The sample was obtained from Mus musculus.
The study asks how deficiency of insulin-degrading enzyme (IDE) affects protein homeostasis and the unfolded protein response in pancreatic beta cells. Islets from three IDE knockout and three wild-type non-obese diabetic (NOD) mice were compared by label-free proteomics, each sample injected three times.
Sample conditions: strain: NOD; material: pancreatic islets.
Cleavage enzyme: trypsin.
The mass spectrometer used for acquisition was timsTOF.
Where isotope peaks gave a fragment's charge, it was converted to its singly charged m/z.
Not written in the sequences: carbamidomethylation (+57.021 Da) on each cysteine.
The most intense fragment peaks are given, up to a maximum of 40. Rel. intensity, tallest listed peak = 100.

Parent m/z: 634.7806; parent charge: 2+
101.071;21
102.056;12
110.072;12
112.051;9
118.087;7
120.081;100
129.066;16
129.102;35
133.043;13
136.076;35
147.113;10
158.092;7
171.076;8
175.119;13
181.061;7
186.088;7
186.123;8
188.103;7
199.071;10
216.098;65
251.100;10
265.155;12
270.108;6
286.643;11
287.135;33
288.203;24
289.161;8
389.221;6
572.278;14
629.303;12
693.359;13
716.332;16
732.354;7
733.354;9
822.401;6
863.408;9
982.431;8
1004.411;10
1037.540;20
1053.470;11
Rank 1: TNACEGKENFV (confident, 99%)
Modifications: only the fixed ones | Molecular formula: C52H81N15O20S | Calculated monoisotopic mass: 1267.5503 Da | Mass error: -2.9 ppm | Measured neutral mass: 1267.547 Da | Cleavage: one end was not made by the enzyme | Order not shown by the fragments: T1-N2, G6-N9
Marked peaks:
- 102.056: immonium E
- 118.087: y1
- 120.081: immonium F
- 133.043: immonium C(cam)
- 158.092: int. NA-CO
- 186.088: int. NA
- 186.123: int. GK
- 188.103: a2
- 199.071: b2-NH3
- 216.098: b2
- 265.155: y2
- 270.108: b3-NH3
- 287.135: b3
- 693.359: y6
- 822.401: y7
- 982.431: y8
- 1004.411: b9
- 1053.470: y9